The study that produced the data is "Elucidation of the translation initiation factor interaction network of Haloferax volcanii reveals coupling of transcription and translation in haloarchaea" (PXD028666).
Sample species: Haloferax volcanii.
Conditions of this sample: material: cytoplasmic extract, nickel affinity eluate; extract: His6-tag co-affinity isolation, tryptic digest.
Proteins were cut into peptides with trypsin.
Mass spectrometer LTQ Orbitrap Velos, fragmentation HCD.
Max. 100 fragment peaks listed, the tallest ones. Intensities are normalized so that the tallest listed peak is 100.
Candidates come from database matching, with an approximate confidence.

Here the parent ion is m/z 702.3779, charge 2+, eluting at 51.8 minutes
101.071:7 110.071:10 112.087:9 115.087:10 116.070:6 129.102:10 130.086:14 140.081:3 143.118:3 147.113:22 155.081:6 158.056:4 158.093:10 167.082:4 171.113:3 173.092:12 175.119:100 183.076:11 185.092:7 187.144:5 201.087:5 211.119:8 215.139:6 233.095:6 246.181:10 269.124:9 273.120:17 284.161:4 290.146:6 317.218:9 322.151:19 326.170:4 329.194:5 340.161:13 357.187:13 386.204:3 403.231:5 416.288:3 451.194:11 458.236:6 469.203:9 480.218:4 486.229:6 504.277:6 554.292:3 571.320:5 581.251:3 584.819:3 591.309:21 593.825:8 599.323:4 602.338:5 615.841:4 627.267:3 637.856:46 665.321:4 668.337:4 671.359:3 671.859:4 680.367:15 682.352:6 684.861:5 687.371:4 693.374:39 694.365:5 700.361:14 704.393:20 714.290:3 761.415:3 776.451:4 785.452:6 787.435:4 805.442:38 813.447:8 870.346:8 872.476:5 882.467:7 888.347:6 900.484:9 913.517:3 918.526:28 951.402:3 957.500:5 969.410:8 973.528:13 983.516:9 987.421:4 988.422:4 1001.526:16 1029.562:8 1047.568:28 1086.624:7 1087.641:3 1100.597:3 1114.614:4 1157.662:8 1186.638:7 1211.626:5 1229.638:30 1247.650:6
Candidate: EARELTLSTIDR
Assignment confidence: secure, 99%
Modifications: none | Molecular formula: C58H102N18O22 | Monoisotopic mass: 1402.7416 Da | Error: -0.3 ppm | Bond coverage: 11 of 11 | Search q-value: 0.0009 | Neutral mass: 1402.741 Da | Cleavage: one end was not made by the enzyme
Fragment matches: 112.09 imm(R-NH3) | 158.09 y1-NH3 | 173.09 a2 | 175.12 y1 | 183.08 b2-H2O | 187.14 int. LT-CO | 201.09 b2 | 215.14 int. LT | 273.12 y2-NH3 | 290.15 y2 | 329.19 a3 | 340.16 b3-NH3 | 357.19 b3 | 386.20 y3-NH3 | 403.23 y3 | 458.24 a4 | 469.20 b4-NH3 | 486.23 b4 | 504.28 y4 | 591.31 y5 | 593.83 y10-NH3++ | 602.34 y10++ | 637.86 y11++ | 682.35 b6-H2O | 687.37 y6-NH3 | 693.37 p-H2O++ | 700.36 b6 | 704.39 y6 | 785.45 a7 | 787.44 y7-H2O | 805.44 y7 | 813.45 b7 | 882.47 b8-H2O | 900.48 b8 | 918.53 y8 | 973.53 a9 | 983.52 b9-H2O | 1001.53 b9 | 1029.56 y9-H2O | 1047.57 y9 | 1114.61 b10 | 1186.64 y10-NH3 | 1211.63 b11-H2O | 1229.64 b11